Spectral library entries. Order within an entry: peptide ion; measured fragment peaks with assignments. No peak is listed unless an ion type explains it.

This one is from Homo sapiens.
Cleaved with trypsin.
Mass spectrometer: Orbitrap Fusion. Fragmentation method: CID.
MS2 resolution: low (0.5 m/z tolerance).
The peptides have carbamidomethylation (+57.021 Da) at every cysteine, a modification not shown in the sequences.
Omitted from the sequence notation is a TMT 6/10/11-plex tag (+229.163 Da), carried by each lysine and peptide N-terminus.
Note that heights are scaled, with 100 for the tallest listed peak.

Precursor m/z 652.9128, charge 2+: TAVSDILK
376.4 68 y1
402.4 28 b2
489.4 38 y2
501.4 34 b3
588.4 25 b4
602.6 85 y3
644.1 100 parent-H2O++
703.4 91 b5
717.4 34 y4
804.5 43 y5
816.3 35 b6
929.6 52 b7
974.6 23 y7
Match confidence: 0.99

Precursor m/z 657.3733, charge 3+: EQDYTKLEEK
376.5 21 y1
505.5 29 y2
553.3 19 y5++
602.5 100 b3
612.7 39 b6++
634.7 29 y3
669.3 21 b7++
733.8 59 b8++ or y8-H2O++
742.8 19 y8++
747.5 18 y4 or b4-H2O
798.3 58 b9++
806.5 30 y9++
Match confidence: 0.99

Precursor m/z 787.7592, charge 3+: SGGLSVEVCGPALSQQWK
376.4 49 y1
562.4 66 y2
594.0 34 y8++
622.7 38 y9++
637.1 20 b11++
672.6 100 b12++
690.4 35 y3
702.5 31 y10++
729.1 98 b13++
730.4 20 b6
752.0 23 y11++
818.4 29 y4
859.3 27 b7
900.5 71 b16++
905.4 85 y5
958.3 40 b8
993.9 48 b17++
1118.3 31 b9
1175.3 24 b10
Match confidence: 0.99